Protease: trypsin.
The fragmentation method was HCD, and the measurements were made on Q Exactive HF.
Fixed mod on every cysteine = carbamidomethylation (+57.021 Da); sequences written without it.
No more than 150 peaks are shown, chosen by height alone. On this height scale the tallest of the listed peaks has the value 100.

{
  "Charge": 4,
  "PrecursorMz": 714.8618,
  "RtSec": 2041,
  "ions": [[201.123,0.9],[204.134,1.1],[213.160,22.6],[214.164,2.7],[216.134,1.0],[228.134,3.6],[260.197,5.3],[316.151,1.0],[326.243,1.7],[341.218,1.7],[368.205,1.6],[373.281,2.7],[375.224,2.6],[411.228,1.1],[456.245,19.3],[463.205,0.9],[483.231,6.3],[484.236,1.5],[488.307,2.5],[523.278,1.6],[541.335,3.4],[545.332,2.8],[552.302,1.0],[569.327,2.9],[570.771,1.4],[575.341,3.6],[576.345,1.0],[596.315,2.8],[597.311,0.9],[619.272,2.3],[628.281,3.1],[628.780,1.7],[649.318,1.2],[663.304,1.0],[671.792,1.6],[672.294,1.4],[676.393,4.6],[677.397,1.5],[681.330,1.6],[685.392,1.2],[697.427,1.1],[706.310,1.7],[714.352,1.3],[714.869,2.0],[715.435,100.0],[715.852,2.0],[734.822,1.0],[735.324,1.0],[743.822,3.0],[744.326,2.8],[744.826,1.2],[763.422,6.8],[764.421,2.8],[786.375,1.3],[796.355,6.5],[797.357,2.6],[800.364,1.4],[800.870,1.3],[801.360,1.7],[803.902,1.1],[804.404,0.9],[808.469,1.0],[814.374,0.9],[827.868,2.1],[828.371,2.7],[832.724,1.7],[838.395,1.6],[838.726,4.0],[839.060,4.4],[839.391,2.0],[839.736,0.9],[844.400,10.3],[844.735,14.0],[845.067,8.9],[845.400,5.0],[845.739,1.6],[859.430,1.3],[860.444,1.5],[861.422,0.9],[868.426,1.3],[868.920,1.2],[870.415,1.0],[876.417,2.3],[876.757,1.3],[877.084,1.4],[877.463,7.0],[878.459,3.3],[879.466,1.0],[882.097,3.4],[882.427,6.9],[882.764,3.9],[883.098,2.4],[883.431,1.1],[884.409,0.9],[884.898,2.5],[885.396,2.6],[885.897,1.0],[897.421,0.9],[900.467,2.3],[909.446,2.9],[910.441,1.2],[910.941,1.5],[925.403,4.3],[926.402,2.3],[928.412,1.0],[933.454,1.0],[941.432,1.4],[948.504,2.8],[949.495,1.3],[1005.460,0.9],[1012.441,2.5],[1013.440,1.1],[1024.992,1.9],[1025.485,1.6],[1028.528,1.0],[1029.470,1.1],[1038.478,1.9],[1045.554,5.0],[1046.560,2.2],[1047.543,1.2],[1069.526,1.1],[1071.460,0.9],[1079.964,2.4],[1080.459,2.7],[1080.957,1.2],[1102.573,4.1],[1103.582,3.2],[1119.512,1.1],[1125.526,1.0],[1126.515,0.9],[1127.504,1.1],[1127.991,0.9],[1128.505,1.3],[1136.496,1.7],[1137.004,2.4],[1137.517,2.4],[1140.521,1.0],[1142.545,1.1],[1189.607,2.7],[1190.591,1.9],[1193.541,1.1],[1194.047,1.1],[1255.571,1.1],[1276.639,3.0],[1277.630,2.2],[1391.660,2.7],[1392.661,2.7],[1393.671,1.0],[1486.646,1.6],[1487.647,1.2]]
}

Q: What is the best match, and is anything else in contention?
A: LVIPNRDPTDESKDSSGPANSTSDLLK, very high

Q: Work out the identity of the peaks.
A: 260.197 (y2); 373.281 (y3); 488.307 (y4); 575.341 (y5); 676.393 (y6); 763.422 (y7); 877.463 (y8); 948.504 (y9); 1045.554 (y10); 523.278 (y10^2); 1102.573 (y11); 1189.607 (y12); 1276.639 (y13); 1391.660 (y14); 803.902 (y16^2); 868.426 (y17^2); 1024.992 (y20^2); 844.400 (y24^3); 882.097 (y25^3); 213.160 (b2); 326.243 (b3); 808.469 (b7); 860.444 (y8-NH3); 1028.528 (y10-NH3); 552.302 (b10-H2O^2); 316.151 (internal SDL); 368.205 (internal PNR); 483.231 (internal PNRD); 681.330 (internal PNRDPT); 214.164 (b2+i); 484.236 (internal PNRD+i); 576.345 (y5+i); 677.397 (y6+i); 764.421 (y7+i); 804.404 (y16^2+i); 844.735 (y24^3+i); 845.067 (y24^3+2i); 845.400 (y24^3+3i); 868.920 (y17^2+i); 878.459 (y8+i); 879.466 (y8+2i); 882.427 (y25^3+i); 882.764 (y25^3+2i); 883.098 (y25^3+3i); 1025.485 (y20^2+i); 1046.560 (y10+i); 1103.582 (y11+i); 1392.661 (y14+i); 1393.671 (y14+2i)

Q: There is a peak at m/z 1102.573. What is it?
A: Peak at m/z 1102.573, assigned y11: the last 11 residues (GPANSTSDLLK), charge 1+.